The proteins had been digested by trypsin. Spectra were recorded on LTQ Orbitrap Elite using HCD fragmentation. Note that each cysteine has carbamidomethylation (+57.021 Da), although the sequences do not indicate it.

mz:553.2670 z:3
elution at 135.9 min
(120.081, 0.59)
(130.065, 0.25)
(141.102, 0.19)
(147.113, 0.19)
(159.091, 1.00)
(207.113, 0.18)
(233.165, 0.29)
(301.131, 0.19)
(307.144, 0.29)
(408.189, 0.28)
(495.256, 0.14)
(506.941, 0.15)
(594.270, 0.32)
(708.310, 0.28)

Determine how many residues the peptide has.
Residue count: 13.

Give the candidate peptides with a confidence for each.
LFSFTPAWNWTCK - 99%

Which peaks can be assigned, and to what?
120.081 imm. F | 147.113 y1 | 159.091 imm. W | 233.165 a2 | 301.131 internal WN | 307.144 y2 | 408.189 y3 | 495.256 b4 | 594.270 y4 | 708.310 y5